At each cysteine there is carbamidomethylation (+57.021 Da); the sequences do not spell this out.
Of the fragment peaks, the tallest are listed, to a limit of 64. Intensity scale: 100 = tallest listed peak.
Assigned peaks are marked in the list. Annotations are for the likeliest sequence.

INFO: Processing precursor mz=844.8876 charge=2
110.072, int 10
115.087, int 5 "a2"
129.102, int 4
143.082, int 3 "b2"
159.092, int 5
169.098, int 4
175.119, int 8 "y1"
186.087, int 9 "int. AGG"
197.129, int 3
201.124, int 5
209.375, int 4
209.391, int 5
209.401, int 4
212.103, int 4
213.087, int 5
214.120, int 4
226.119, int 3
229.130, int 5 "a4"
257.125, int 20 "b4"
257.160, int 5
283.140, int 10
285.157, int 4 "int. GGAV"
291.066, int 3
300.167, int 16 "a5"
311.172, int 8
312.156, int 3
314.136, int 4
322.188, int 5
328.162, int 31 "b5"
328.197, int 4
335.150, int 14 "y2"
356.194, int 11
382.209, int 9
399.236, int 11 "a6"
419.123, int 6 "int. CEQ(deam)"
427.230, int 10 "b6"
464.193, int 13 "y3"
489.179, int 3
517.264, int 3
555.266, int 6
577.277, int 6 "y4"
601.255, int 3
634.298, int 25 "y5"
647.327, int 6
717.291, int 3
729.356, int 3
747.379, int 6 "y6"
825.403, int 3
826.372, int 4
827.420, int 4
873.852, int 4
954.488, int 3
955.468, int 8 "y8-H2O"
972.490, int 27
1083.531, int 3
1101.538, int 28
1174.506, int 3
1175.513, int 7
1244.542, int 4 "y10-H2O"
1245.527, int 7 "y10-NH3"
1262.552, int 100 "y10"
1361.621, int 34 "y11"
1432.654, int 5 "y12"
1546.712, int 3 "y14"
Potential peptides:
1) AAGGAVCEQ(deam)PLGLECR, 90%
Mods: deamidation on Q9; Formula: C68H113N21O25S2; Monoisotopic mass: 1687.7658 Da; Protein's organism: Homo sapiens; Residues the ladder does not order: C7-P10

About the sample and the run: The specimen is from Homo sapiens. Sample conditions: material: stimulated saliva; extract: LysC and trypsin digest; method: nano-LC C18 reversed phase, Q Exactive HF, top12 DDA HCD. Protein cleavage by trypsin. Method used for fragmentation: HCD.